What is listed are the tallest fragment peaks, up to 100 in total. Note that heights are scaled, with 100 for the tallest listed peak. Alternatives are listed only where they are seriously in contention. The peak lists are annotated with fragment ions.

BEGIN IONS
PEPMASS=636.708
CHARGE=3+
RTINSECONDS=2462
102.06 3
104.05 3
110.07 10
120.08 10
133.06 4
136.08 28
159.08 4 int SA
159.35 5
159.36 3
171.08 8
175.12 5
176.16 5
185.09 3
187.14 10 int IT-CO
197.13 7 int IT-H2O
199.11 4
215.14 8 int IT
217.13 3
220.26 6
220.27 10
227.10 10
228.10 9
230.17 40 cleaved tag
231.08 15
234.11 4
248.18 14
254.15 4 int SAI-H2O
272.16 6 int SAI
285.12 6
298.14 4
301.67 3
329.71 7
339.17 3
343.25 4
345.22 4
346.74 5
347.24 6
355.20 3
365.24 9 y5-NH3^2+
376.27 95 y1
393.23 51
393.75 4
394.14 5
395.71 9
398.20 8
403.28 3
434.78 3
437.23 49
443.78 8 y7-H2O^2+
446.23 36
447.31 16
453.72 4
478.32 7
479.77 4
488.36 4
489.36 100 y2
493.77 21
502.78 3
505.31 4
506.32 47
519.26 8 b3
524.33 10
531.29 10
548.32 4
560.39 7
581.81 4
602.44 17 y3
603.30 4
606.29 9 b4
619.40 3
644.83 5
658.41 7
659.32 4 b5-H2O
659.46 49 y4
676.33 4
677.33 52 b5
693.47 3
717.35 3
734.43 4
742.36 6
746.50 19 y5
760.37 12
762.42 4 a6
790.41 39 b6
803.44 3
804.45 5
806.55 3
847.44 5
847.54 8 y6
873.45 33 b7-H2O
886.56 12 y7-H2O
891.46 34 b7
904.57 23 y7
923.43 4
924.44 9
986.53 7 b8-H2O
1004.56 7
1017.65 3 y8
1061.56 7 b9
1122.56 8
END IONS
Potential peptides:
  [TMT6plex]-SSDSAITIGTSGIIK[TMT6plex] (99%)
Formula: C77[13C]8H148N18[15N]2O28
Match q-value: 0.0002

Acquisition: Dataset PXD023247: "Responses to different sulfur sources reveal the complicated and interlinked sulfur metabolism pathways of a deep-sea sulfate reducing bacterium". Taxonomy: Oceanidesulfovibrio marinus. Conditions of this sample: run type: fraction series; strain: CS1; material: cells. Peptides were produced with trypsin as the protease. Run on Q Exactive Plus, fragmented with HCD.